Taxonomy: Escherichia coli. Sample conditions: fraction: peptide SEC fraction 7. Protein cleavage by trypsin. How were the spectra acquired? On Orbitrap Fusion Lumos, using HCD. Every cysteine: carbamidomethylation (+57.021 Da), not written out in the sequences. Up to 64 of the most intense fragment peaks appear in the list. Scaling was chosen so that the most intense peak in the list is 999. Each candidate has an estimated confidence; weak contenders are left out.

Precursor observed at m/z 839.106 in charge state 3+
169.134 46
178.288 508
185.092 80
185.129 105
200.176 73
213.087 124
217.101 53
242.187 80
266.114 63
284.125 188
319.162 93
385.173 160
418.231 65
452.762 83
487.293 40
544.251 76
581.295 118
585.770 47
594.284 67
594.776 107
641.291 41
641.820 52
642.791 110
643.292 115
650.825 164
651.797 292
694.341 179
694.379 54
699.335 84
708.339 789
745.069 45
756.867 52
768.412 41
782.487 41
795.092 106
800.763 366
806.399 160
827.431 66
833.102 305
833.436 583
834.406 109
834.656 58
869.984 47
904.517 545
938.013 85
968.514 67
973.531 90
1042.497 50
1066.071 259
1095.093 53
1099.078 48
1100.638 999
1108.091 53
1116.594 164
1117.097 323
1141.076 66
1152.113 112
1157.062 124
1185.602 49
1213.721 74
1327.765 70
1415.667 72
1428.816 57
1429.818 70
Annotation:
319.162,y3
418.231,y4
581.295,y5
694.379,y6
904.517,y8
452.762,y8++
1100.638,y10
1213.721,y11
1327.765,y12
1428.816,y13
938.013,y17++
973.531,y18++
1066.071,y20++
1116.594,y21++
1152.113,y22++
768.412,y22+++
800.763,y23+++
213.087,b2
284.125,b3
385.173,b4
641.291,b7
544.251,b11++
594.776,b12++
651.797,b13++
1415.667,b14
708.339,b14++
756.867,b15++
806.399,b16++
1099.078,b21++
1108.091,y21-NH3++
266.114,b3-H2O
585.770,b12-H2O++
642.791,b13-H2O++
699.335,b14-H2O++
185.092,a2
833.102,precursor-H2O+++
833.436,precursor-NH3+++
487.293,int. PLIY
643.292,b13-H2O++ M+1
1117.097,y21++ M+1
1429.818,y13 M+1
Likeliest peptide: DPATGQAHTAHTNLPVPLIYVGDK
Confidence: secure
Lower-ranked matches: n/a
PTMs: none; Bond coverage: 16 of 23; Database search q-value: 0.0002; Taxon: Escherichia coli; Precursor neutral mass: 2514.296 Da